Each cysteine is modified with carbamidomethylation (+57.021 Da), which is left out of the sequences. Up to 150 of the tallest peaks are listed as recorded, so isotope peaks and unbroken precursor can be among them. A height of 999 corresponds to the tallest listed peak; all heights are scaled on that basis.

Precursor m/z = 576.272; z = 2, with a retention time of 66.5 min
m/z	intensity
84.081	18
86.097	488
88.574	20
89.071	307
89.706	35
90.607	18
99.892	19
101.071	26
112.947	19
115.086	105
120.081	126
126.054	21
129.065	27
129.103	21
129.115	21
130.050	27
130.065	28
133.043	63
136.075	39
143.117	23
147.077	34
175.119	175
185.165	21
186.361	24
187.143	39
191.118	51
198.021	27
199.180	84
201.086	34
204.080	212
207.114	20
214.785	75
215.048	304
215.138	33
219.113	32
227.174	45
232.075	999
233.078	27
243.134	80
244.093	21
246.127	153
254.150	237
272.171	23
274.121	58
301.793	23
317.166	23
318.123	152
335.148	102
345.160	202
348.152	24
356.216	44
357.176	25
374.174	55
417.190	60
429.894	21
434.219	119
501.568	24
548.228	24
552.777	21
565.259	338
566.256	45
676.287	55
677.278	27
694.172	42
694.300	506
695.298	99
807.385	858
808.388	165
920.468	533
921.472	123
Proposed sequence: ACILEMVCR (confident, 99%)
Monoisotopic mass: 1150.5297 Da
Share of listed intensity explained: 74%
Bonds covered: 7 of 8
Organism: Mus musculus
Ions assigned:
* 175.119 = y1
* 335.148 = y2
* 434.219 = y3
* 565.259 = y4
* 694.300 = y5
* 807.385 = y6
* 920.468 = y7
* 232.075 = b2
* 345.160 = b3
* 318.123 = y2-NH3
* 417.190 = y3-NH3
* 548.228 = y4-NH3
* 676.287 = y5-H2O
* 677.278 = y5-NH3
* 204.080 = a2
* 317.166 = a3
* 199.180 = int IL-CO
* 215.138 = int LE-CO
* 227.174 = int IL
* 243.134 = int LE
* 246.127 = int CI-CO
* 274.121 = int CI
* 356.216 = int ILE
* 374.174 = int LEM
* 86.097 = imm L/I
* 129.115 = imm R
* 133.043 = imm C(cam)
* 233.078 = b2 isotope
* 695.298 = y5 isotope
* 808.388 = y6 isotope
* 921.472 = y7 isotope

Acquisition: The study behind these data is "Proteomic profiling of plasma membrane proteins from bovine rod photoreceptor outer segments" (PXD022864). The study's record names Bos taurus and Mus musculus. Experimental condition: material: retina serial section; section number: 3. For digestion, trypsin was used. MS instrument: Q Exactive HF | fragmentation: HCD.